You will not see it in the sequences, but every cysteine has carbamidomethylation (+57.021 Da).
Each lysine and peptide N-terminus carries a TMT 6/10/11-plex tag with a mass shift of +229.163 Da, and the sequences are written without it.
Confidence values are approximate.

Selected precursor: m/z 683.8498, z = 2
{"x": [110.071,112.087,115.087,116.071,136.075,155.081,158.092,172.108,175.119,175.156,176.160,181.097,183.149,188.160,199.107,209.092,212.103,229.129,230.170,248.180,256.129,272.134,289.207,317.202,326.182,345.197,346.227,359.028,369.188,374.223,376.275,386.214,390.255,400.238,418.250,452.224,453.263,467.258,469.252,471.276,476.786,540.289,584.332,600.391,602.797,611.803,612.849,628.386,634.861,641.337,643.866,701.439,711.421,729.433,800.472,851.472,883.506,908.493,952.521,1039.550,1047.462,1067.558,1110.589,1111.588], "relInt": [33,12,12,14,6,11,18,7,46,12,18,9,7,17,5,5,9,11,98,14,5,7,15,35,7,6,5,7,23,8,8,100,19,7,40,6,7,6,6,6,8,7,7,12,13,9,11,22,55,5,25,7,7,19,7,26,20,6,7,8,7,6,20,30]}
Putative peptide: STPLTAT(+79.97)PGGR
Conf.: secure, 99%
Modifications: phosphorylation on T7; Elemental formula: C52[13C]4H97N15[15N]O21P; Error: -0.4 ppm; Explained intensity: 63%; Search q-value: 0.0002; Protein: Vesicle transport through interaction with t-SNAREs homolog 1B (VTI1B, Q9UEU0); Precursor neutral mass: 1365.685 Da; Residues whose order the peaks leave open: P3-L4, P8-G10
Annotated peaks: y_4 (386.214); cleaved tag (230.170); prec-H3PO4^2+ (634.861); y_1 (175.119); b_2 (418.250); b_1 (317.202); y_9-H3PO4 (851.472); y_4-NH3 (369.188); b_4 (628.386); b_7-H3PO4 (883.506); b_5 (729.433); a_2 (390.255); y_1-NH3 (158.092); a_1 (289.207); a_4 (600.391); imm R-NH3 (112.087); PG internal (155.081); PGG internal (212.103); TP-H2O internal (181.097); a_5 (701.439); y_10-H3PO4 (952.521); b_6 (800.472); y_3-NH3 (272.134); b_2-H2O (400.238); b_5-H2O (711.421); y_6-H3PO4 (540.289); y_5-H3PO4 (469.252); TP internal (199.107); y_7-H3PO4 (641.337)

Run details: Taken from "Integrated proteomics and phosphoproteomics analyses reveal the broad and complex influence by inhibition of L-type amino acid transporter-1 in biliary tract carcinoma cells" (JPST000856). Sample from Homo sapiens. Conditions of this sample: strain: KKU-213; material: biliary tract cancer cells; extract: IMAC phosphopeptide enrichment. Proteolysis: trypsin. The instrument in this experiment was Q Exactive.